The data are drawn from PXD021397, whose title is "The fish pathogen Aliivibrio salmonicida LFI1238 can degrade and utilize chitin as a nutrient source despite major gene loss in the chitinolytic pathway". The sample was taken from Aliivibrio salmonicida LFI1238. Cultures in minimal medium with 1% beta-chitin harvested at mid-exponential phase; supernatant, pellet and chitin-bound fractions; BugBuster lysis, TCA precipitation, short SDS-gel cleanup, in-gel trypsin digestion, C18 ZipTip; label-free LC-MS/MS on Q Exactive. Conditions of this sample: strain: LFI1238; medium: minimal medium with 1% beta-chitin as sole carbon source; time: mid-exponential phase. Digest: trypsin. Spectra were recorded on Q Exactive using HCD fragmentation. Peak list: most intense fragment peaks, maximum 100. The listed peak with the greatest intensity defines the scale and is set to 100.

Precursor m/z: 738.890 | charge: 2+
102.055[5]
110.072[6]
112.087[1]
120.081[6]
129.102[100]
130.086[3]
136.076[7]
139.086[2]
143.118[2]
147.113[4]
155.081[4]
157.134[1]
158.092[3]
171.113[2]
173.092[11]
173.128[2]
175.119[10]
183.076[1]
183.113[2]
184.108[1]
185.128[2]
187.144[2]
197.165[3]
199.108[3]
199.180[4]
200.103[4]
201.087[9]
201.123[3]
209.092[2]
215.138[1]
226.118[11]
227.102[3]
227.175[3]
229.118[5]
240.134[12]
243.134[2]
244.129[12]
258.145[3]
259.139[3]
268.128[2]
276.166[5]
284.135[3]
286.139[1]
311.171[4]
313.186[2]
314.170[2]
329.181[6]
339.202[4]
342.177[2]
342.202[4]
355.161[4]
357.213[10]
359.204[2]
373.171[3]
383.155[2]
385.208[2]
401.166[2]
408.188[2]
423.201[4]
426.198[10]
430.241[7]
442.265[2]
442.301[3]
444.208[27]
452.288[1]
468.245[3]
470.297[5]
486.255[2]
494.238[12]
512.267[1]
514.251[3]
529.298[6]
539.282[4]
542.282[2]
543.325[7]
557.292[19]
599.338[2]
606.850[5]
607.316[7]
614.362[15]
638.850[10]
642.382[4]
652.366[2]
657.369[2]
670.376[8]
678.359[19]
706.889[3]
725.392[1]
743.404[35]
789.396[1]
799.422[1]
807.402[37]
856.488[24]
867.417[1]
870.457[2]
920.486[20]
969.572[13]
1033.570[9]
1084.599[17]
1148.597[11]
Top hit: AEKDLIEAIAM(+15.99)TR
Conf.: very high, 99%
Molecular formula: C62H109N17O22S; Backbone bonds with an ion: 11 of 12; Source protein: Biotin carboxylase (accC, B6ENA2); Location: 174-186; Taxon: Aliivibrio salmonicida; Measured neutral mass: 1475.765 Da; Residues whose order the peaks leave open: A1-E2
Peak labels:
  175.119 y1
  276.166 y2
  423.201 y3
  494.238 y4
  607.316 y5
  678.359 y6
  807.402 y7
  920.486 y8
  1033.570 y9
  1148.597 y10
  638.850 y11++
  201.087 b2
  329.181 b3
  444.208 b4
  557.292 b5
  670.376 b6
  799.422 b7
  870.457 b8
  158.092 y1-NH3
  259.139 y2-NH3
  359.204 y3-CH4SO
  430.241 y4-CH4SO
  543.325 y5-CH4SO
  614.362 y6-CH4SO
  743.404 y7-CH4SO
  789.396 y7-H2O
  856.488 y8-CH4SO
  969.572 y9-CH4SO
  1084.599 y10-CH4SO
  606.850 y11-CH4SO++
  183.076 b2-H2O
  311.171 b3-H2O
  426.198 b4-H2O
  539.282 b5-H2O
  652.366 b6-H2O
  173.092 a2
  529.298 a5
  642.382 a6
  706.889 p-CH4SO++
  314.170 IEA internal
  342.202 DLI internal
  355.161 EKD-H2O internal
  357.213 KDL internal
  373.171 EKD internal
  385.208 EAIA internal
  470.297 KDLI internal
  486.255 EKDL internal
  102.055 immonium E
  112.087 immonium R-NH3